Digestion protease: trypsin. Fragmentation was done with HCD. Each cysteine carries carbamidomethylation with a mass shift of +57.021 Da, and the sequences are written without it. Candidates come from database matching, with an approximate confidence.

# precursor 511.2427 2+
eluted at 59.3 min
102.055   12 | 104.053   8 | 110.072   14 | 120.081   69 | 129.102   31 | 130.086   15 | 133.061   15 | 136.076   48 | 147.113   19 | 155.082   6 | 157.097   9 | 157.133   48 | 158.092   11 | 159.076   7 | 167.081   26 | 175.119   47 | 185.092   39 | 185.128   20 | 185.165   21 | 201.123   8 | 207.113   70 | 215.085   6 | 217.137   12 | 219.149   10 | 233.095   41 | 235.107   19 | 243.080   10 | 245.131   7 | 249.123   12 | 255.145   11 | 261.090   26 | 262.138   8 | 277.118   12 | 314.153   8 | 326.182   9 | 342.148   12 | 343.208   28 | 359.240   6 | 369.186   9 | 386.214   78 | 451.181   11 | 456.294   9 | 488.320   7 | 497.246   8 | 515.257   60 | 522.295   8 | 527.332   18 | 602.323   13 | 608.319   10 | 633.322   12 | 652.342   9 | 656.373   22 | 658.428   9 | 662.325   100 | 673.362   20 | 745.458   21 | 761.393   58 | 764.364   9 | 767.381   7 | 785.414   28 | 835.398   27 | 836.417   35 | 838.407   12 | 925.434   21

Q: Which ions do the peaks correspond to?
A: y1 = 175.119; y4 = 386.214; y5 = 515.257; y6 = 662.325; y7 = 761.393; b2 = 261.090; y1-NH3 = 158.092; y2-NH3 = 255.145; y4-NH3 = 369.186; y5-H2O = 497.246; b2-H2O = 243.080; b3-H2O = 342.148; a1 = 102.055; a2 = 233.095; internal-GP = 155.082; internal-FE-CO = 249.123; internal-FE = 277.118; M immonium = 104.053; F immonium = 120.081

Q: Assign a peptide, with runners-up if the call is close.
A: EMVFEGGPR - almost certain, 99%

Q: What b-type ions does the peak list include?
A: b2.

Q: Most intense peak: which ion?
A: m/z 662.325, ion y6, the last 6 residues (FEGGPR), charge 1+.